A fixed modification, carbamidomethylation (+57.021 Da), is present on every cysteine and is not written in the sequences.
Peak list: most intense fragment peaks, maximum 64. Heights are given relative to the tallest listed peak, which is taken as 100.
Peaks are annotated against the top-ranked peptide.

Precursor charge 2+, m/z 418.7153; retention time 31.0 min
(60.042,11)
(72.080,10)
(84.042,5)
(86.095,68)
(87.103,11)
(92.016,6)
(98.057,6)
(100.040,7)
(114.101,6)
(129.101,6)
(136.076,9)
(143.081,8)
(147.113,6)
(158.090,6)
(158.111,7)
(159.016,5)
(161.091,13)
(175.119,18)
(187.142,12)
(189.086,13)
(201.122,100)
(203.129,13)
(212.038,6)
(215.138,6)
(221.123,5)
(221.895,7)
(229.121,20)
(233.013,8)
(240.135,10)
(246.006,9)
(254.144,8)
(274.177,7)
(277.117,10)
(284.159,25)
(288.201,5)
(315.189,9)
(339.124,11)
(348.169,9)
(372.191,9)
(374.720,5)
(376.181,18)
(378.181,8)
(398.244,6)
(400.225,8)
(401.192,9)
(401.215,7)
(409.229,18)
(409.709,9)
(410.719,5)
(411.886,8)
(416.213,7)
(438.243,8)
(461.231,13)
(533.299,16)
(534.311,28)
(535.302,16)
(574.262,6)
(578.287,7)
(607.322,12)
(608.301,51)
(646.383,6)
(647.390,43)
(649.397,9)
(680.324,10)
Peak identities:
| m/z | ion |
|---|---|
| 147.113 | y1 |
| 461.231 | y4 |
| 608.301 | y5 |
| 229.121 | b2 |
| 376.181 | b3 |
| 129.101 | y1-H2O |
| 201.122 | a2 |
| 409.709 | precursor-H2O++ |
| 86.095 | imm. L/I |
Candidate peptides:
  DLFEGQK (prob. 55%)
Neutral mass: 835.416 Da

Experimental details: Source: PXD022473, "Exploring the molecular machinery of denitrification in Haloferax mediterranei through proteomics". Organism of origin: Haloferax mediterranei ATCC 33500. Experimental condition: strain: R-4 (ATCC 33500); material: membrane fraction (detergent micelles); genotype: wild type; treatment: anaerobic with 50 mM nitrate (denitrifying); time: 6 days anaerobic incubation; medium: 20% salt water with 0.5% yeast extract; extract: Triton X-100 solubilised membrane proteins; method: reversed-phase peptide LC, positive ESI QTOF, Auto MS/MS. Proteins were digested with trypsin. Fragment ions were generated by CID.